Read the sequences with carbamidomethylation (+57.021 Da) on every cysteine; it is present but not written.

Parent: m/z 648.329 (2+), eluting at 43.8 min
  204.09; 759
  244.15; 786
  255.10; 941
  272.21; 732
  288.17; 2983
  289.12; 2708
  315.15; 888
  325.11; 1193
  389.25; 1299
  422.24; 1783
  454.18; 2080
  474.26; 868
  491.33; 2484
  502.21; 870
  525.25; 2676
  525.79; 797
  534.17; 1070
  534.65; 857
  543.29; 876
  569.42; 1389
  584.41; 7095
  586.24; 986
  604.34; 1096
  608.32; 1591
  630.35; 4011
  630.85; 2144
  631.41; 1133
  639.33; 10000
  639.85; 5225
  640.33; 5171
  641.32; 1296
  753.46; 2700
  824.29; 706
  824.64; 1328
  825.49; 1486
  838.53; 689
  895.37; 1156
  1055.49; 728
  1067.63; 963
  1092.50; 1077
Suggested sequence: EVNEAIADLHGK
Posterior probability: 99%
Competing matches: nothing close
Modified residues: none | Bond coverage: 5 of 11 | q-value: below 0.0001 | Order taken from the database: E1-V2, N3-E4, I6-A7, D8-H10, G11-K12
Ions assigned:
204.09  y2
569.42  y5
753.46  y7
824.64  y8
1067.63  y10
534.17  y10 2+
543.29  b5
1092.50  b10
325.11  b3-H2O
525.25  b5-H2O
825.49  b8-NH3
315.15  a3
454.18  y4 or b4-H2O
639.33  prec-H2O 2+

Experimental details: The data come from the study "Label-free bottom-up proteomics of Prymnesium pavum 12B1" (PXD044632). The sample was taken from Prymnesium parvum. Experimental condition: strain: 12B1; material: lyophilized cell pellet; extract: tryptic peptides (urea/SDS lysate). The sample was digested using trypsin. Mass spectrometer Orbitrap Fusion, fragmentation CID. Fragment masses are of low resolution, good to about 0.5 m/z.